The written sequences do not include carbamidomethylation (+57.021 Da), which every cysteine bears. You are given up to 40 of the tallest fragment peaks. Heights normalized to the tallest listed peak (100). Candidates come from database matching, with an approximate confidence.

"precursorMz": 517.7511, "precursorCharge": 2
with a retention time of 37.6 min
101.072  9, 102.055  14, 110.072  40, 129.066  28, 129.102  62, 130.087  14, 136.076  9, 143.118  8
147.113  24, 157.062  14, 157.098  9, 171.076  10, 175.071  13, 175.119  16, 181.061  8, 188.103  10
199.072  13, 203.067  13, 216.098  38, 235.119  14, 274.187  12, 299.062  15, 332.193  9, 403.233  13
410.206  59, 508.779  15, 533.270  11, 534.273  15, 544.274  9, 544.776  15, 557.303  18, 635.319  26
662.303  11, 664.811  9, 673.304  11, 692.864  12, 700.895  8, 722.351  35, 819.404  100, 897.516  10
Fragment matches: y1-18 129.102, y1-17 130.087, y1 147.113, a2 188.103, b2-17 199.072, b2 216.098, y3 332.193, y4 403.233, y8^2 410.206, y5 534.273, y6 635.319, y7 722.351, y8 819.404
Hits:
- TNPSTMANAK	0.99
Calculated mass: 1033.4862 Da
Precursor mass error: +1.4 ppm
Intensity explained: 54%

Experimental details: The sample comes from Homo sapiens. Conditions of this sample: strain: HCC1143; material: cells; extract: HLA class I bound peptides (immunoprecipitation); method: Q Exactive. The technique used to fragment the peptides was HCD.